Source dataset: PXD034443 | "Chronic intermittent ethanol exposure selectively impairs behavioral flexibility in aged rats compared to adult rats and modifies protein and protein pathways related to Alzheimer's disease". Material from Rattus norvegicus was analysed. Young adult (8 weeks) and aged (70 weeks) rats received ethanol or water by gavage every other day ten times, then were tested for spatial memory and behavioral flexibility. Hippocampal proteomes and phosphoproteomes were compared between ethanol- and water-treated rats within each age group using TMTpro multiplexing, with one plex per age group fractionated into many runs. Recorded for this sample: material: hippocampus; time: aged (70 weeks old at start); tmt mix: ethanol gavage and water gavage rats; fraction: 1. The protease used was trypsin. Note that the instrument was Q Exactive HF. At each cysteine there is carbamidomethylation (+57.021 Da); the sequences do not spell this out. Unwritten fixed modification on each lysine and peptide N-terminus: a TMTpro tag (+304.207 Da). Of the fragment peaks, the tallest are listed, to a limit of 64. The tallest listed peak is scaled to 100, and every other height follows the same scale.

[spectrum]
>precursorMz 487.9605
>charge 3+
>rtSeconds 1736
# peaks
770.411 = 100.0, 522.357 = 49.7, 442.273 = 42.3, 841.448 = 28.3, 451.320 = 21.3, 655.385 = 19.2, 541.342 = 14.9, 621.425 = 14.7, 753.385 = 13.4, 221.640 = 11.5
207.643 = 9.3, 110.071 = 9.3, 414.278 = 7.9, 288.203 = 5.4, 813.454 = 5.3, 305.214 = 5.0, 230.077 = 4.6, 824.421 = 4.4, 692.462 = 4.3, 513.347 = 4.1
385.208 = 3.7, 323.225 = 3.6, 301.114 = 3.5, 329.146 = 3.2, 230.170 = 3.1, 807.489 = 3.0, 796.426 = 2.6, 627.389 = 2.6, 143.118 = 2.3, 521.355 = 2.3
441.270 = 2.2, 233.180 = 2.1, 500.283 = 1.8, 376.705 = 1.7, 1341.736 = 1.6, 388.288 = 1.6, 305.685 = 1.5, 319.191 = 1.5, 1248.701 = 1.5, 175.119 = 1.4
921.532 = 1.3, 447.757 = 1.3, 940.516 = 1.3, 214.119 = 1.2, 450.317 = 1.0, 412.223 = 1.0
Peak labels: 451.32 -> y(1); 522.36 -> y(2); 621.43 -> y(3); 692.46 -> y(4); 807.49 -> y(5); 921.53 -> y(6); 442.27 -> b(1); 221.64 -> b(1)++; 541.34 -> b(2); 655.39 -> b(3); 770.41 -> b(4); 841.45 -> b(5); 940.52 -> b(6); 319.19 -> b(3)-H2O++; 753.39 -> b(4)-NH3; 376.71 -> b(4)-H2O++; 824.42 -> b(5)-NH3; 412.22 -> b(5)-H2O++; 414.28 -> a(1); 513.35 -> a(2); 627.39 -> a(3); 813.45 -> a(5); 214.12 -> internal-VN; 230.08 -> internal-ND; 301.11 -> internal-NDA; 329.15 -> internal-VND; 110.07 -> Imm-H; 305.21 -> whole tag
Candidates:
- HVNDAVAK (99%)
Mods: only the fixed ones
Chemical formula: C52[13C]14H110N14[15N]4O18
Calculated mass: 1460.8597 Da
Precursor error: +0.0 ppm
Protein match: Succinate-semialdehyde dehydrogenase, mitochondrial (Aldh5a1, P51650)
Species: Rattus norvegicus